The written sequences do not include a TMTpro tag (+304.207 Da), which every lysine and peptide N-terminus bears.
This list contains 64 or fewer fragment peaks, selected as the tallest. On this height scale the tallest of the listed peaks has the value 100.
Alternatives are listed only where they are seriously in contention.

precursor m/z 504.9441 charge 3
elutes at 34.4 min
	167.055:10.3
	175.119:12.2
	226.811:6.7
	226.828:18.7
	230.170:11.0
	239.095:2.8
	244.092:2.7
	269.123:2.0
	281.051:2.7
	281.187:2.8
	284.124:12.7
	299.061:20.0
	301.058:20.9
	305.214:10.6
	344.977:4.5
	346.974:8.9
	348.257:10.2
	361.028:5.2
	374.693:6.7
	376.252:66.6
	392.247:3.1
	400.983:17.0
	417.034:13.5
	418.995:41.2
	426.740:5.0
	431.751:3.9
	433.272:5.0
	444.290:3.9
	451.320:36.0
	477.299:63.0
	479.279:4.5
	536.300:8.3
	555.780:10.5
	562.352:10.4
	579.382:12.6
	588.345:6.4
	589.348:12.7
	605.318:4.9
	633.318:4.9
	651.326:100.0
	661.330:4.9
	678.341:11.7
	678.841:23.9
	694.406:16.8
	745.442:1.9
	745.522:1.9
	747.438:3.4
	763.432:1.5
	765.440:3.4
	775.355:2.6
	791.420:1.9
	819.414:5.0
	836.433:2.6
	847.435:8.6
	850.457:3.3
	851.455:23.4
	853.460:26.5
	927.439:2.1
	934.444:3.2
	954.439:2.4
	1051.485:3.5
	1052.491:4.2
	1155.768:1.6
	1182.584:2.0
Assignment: SSGDPADQK [very strong, 99%]
Molecular formula: C51[13C]14H107N13[15N]4O23
Error: +1.8 ppm
Share of listed intensity explained: 31%
Bond coverage: 8 of 8
Order not fixed by the main ion series: none
Fragment ions: 451.32 y1+ | 579.38 y2+ | 694.41 y3+ | 765.44 y4+ | 431.75 y5++ | 392.25 b1+ | 479.28 b2+ | 536.30 b3+ | 651.33 b4+ | 819.41 b6+ | 934.44 b7+ | 562.35 y2-NH3+ | 747.44 y4-H2O+ | 633.32 b4-H2O+ | 791.42 a6+ | 284.12 int(DPA) | 305.21 intact tag

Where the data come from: For digestion, trypsin was used. The spectra were recorded on Orbitrap Fusion Lumos.